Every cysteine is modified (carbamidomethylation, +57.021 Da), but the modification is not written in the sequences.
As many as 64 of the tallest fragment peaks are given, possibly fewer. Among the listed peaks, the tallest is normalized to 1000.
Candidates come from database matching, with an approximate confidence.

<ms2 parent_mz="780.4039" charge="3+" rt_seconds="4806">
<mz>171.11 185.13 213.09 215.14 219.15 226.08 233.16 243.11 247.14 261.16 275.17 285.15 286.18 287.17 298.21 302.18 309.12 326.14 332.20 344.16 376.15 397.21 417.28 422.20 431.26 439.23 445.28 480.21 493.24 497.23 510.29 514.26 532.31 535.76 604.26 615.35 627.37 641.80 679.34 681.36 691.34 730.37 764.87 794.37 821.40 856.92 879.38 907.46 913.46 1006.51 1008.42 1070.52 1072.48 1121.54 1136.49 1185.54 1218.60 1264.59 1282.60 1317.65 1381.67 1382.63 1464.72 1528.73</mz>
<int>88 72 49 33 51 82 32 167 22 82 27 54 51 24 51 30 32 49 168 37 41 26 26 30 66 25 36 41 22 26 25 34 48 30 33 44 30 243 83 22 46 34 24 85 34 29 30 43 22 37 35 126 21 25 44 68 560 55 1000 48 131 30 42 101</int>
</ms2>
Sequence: GINQTLALFVPDYLDM[+15.9949]KEQK (very high, 99%)
Modifications: oxidation on M16
Elemental formula: C105H167N25O33S
Calculated monoisotopic mass: 2338.1879 Da
Precursor error: +0.8 ppm
Backbone bonds with an ion: 15 of 19
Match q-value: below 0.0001
Source protein: Mitochondrial acidic protein MAM33 (SMACR_06428, A0A8S8ZDT6)
Location: 239-258
Organism: Sordaria macrospora
Order taken from the database: G1-I2, Q4-T5, K17-E18, Q19-K20
Labelled peaks: 171.11 [b2], 185.13 [int. LA], 213.09 [int. PD], 215.14 [int. TL], 219.15 [int. FV-CO], 233.16 [int. LF-CO], 243.11 [int. NQ], 247.14 [int. FV], 261.16 [int. LF], 275.17 [y2], 285.15 [b3], 286.18 [int. TLA], 298.21 [int. LAL], 332.20 [int. ALF], 344.16 [int. NQT], 376.15 [int. PDY], 431.26 [int. ALFV], 445.28 [int. LALF], 497.23 [b5-NH3], 514.26 [b5], 532.31 [y4], 535.76 [y8^2+], 604.26 [int. PDYLD], 615.35 [y5-CH4SO], 641.80 [y10^2+], 679.34 [y5], 681.36 [b7-NH3], 691.34 [y11^2+], 730.37 [y6-CH4SO], 764.87 [y12^2+], 794.37 [y6], 821.40 [y13^2+], 856.92 [y14^2+], 907.46 [y7], 913.46 [y15^2+], 1006.51 [y8-CH4SO], 1070.52 [y8], 1121.54 [y9-CH4SO], 1185.54 [y9], 1218.60 [y10-CH4SO], 1264.59 [y10-H2O], 1282.60 [y10], 1381.67 [y11], 1528.73 [y12]

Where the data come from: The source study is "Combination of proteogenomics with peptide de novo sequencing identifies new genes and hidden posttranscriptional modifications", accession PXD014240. This one is from Sordaria macrospora. The peptides come from proteins digested with trypsin.